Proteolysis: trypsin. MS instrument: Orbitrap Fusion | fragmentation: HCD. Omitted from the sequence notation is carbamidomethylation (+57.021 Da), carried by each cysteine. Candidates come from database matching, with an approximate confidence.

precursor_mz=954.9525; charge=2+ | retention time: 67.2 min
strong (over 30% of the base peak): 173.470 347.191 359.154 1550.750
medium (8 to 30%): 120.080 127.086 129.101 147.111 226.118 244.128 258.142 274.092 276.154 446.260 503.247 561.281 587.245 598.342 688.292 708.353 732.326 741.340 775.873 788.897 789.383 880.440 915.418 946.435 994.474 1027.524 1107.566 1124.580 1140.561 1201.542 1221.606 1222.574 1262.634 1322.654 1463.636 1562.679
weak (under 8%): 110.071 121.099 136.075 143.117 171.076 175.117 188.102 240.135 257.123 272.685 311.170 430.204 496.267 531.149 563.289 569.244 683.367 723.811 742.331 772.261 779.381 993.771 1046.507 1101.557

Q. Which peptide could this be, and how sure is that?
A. KDDPMTNLNTAFDVAEK
Estimated confidence: 0.99
Competing matches: none in contention

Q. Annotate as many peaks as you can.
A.
147.111: y1
276.154: y2
347.191: y3
446.260: y4
561.281: y5
708.353: y6
779.381: y7
880.440: y8
994.474: y9
1107.566: y10
1221.606: y11
1322.654: y12
1550.750: y14
775.873: y14(2+)
244.128: b2
359.154: b3
587.245: b5
688.292: b6
915.418: b8
1201.542: b11
1463.636: b13
732.326: b13(2+)
129.101: y1-18
258.142: y2-18
226.118: b2-18
569.244: b5-18
723.811: b13-17(2+)
946.435: prec-17(2+)
120.080: Imm-F

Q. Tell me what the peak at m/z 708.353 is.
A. The peak at m/z 708.353 is the ion y6, which here means the last 6 residues (FDVAEK), charge 1+.

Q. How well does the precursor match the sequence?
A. Theory gives m/z 954.9540; the error is then -1.6 ppm.

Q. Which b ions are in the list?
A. b2, b3, b5, b6, b8, b11 and b13.

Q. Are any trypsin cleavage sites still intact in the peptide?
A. Cleavage was missed after K1, for a total of 1.